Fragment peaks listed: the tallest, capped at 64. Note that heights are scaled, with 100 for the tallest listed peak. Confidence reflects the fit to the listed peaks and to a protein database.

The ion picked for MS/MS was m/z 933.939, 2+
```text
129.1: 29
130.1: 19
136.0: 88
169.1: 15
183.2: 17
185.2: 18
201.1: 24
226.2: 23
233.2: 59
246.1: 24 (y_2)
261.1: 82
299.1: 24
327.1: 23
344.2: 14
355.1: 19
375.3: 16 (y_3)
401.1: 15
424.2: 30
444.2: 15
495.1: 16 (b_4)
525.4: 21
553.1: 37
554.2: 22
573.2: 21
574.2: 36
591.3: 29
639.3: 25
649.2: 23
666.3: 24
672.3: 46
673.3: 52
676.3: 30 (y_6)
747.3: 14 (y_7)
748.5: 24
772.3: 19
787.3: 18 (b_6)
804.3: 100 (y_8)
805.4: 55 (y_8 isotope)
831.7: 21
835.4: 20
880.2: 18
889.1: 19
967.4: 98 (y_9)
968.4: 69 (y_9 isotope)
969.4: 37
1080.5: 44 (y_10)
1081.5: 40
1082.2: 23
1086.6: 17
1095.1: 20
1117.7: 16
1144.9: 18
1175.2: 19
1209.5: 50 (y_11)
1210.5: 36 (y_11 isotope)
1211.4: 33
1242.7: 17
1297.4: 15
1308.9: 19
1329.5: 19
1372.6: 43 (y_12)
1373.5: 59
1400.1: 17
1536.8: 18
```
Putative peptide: YAPYYELYGAAVMEAR (99%)
Molecular formula: C87H123N19O25S; Calculated monoisotopic mass: 1865.8658 Da

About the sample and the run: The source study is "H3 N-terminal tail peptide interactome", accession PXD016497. This one is from Xenopus laevis. The sample: material: egg extract; extract: biotinylated H3.3 N-terminal tail peptide pull-down, streptavidin beads. The protein sample was treated with trypsin for digestion. The spectra come from Orbitrap Fusion, and fragmentation was by HCD. Fragment masses are of low resolution, good to about 0.5 m/z.